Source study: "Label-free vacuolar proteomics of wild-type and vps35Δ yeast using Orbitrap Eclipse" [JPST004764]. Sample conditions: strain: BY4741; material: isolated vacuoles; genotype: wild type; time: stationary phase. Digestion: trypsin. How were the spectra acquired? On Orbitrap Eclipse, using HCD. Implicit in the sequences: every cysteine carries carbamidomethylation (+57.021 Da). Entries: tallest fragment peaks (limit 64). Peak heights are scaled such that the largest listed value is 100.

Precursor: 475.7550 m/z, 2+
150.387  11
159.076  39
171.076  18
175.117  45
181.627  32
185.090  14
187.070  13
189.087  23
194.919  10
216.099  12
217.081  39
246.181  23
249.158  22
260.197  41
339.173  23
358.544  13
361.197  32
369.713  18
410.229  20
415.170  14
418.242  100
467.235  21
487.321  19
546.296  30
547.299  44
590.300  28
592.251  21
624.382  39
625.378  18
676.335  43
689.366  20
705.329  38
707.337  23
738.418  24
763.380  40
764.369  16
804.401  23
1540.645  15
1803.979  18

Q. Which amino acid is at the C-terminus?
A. That is lysine (K).

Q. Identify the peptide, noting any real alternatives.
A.
1. DPNHQLVK	almost certain

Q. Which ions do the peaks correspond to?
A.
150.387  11 [none]
159.076  39 [none]
171.076  18 [none]
175.117  45 [none]
181.627  32 [none]
185.090  14 [a2]
187.070  13 [none]
189.087  23 [none]
194.919  10 [none]
216.099  12 [none]
217.081  39 [none]
246.181  23 [y2]
249.158  22 [none]
260.197  41 [none]
339.173  23 [none]
358.544  13 [none]
361.197  32 [y6-17^2]
369.713  18 [y6^2]
410.229  20 [none]
415.170  14 [none]
418.242  100 [y7^2]
467.235  21 [parent-17^2]
487.321  19 [y4]
546.296  30 [none]
547.299  44 [none]
590.300  28 [internal-PNHQL]
592.251  21 [b5]
624.382  39 [y5]
625.378  18 [none]
676.335  43 [none]
689.366  20 [none]
705.329  38 [b6]
707.337  23 [none]
738.418  24 [y6]
763.380  40 [none]
764.369  16 [none]
804.401  23 [b7]
1540.645  15 [none]
1803.979  18 [none]

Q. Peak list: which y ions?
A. y2, y4, y5, y6 and y7.

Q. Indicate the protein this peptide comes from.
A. Nucleoporin NUP116/NSP116 (NUP116, Q02630), residues 1071 to 1078.